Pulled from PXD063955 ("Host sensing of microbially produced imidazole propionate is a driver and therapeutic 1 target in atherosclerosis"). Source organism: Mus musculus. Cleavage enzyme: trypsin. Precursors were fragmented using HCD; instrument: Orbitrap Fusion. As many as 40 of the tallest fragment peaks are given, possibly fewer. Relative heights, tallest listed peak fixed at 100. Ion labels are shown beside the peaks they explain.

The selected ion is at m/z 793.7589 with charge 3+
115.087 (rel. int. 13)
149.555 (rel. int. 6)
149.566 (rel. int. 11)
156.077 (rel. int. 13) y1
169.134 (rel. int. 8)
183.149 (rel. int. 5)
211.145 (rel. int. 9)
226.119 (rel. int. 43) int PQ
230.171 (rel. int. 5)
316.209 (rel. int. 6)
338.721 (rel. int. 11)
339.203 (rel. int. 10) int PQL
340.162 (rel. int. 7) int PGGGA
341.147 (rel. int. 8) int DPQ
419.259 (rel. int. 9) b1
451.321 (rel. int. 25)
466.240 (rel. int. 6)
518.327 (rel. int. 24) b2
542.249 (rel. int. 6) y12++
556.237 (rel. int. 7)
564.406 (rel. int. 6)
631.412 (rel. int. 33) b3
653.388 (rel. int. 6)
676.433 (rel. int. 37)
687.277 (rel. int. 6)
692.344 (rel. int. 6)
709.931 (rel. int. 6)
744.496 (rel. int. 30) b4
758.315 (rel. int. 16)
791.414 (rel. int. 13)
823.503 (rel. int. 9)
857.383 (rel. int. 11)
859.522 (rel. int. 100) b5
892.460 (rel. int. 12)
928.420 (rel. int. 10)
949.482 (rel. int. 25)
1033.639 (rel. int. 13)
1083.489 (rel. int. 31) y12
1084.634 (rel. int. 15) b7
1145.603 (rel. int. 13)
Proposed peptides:
1. (+304.21)-NVLLDPQLVPGGGASEMAVAH, 0.90
PTMs: a TMTpro tag on the N-terminus | Chemical formula: C98[13C]7H172N26[15N]2O32S | Precursor mass error: -1.7 ppm | Share of listed intensity explained: 52% | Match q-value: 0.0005 | Protein match: T-complex protein 1 subunit gamma (Cct3, P80318) | Measured neutral mass: 2378.255 Da | Order taken from the database: P6-Q7, L8-V9, P10-A20